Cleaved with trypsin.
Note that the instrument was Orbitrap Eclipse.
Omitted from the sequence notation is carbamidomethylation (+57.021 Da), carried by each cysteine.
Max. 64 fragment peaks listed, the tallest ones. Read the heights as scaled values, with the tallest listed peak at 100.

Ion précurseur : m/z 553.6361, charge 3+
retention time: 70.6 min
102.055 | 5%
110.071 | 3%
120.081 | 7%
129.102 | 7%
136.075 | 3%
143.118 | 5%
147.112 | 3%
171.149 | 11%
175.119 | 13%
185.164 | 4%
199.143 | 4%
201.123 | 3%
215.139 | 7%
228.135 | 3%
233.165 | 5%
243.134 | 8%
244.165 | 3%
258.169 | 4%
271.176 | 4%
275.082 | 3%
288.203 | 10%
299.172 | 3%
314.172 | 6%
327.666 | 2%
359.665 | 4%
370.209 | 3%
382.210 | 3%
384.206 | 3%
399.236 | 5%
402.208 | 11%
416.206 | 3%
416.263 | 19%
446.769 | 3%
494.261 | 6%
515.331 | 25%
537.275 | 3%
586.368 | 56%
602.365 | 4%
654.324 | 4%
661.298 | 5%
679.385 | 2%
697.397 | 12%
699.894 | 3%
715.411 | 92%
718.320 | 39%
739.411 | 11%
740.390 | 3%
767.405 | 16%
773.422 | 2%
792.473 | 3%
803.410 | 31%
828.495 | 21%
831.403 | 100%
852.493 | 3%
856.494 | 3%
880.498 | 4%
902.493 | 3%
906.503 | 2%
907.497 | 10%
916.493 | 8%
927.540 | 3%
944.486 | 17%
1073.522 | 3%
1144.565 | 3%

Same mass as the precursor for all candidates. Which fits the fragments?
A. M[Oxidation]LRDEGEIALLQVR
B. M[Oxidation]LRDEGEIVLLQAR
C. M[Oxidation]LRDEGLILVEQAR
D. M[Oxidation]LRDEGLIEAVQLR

Answer: D, M[Oxidation]LRDEGLIEAVQLR.

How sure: near certain
Labelled peaks:
831.403 → b(7)+
715.411 → y(6)+
586.368 → y(5)+
718.320 → b(6)+
803.410 → a(7)+
515.331 → y(4)+
828.495 → y(7)+
416.263 → y(3)+
944.486 → b(8)+
767.405 → b(7)-CH4SO+
175.119 → y(1)+
697.397 → y(6)-H2O+
288.203 → y(2)+
916.493 → a(8)+
243.134 → IE internal
215.139 → IE-CO internal
314.172 → IEA internal
399.236 → y(3)-NH3+
102.055 → Imm-E
661.298 → b(5)+
654.324 → b(6)-CH4SO+
258.169 → y(4)++
271.176 → y(2)-NH3+
359.665 → b(6)++
1073.522 → b(9)+
228.135 → VQ internal
1144.565 → b(10)+
416.206 → b(7)++
699.894 → y(12)++
299.172 → AVQ internal